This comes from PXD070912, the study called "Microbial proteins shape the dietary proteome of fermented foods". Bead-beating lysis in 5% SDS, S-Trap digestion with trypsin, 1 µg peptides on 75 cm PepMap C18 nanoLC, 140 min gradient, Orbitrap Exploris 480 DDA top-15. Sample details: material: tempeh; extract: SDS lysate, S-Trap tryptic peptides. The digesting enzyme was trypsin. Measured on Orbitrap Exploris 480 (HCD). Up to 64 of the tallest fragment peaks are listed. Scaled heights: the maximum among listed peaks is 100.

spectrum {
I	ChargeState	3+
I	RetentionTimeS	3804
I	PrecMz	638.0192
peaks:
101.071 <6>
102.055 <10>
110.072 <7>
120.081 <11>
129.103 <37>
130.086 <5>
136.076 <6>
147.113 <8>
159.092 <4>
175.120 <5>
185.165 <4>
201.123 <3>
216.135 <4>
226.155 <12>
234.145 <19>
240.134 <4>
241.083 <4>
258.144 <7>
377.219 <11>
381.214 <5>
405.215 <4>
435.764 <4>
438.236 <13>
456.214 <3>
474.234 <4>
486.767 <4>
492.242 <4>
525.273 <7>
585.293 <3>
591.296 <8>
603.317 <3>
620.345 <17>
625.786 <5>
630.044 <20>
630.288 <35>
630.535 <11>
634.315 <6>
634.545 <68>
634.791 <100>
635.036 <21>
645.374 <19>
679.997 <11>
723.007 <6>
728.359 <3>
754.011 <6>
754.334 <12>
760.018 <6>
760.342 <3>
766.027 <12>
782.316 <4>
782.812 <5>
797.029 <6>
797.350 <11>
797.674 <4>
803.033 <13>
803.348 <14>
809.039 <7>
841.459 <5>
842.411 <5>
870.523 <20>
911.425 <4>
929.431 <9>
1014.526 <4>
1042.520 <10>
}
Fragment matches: 175.120 -> y1; 645.374 -> y5; 870.523 -> y7; 435.764 -> y7^2; 728.359 -> b6; 929.431 -> b8; 1042.520 -> b9; 120.081 -> b2-NH3^2; 911.425 -> b8-H2O; 456.214 -> b8-H2O^2; 1014.526 -> a9; 102.055 -> imm. E; 136.076 -> imm. Y
Candidate peptides:
  VRN[+0.9840]DLENSLPKPYLPR (toss-up)
  VRNDLEN[+0.9840]SLPKPYLPR (long shot)
Measured neutral mass: 1911.036 Da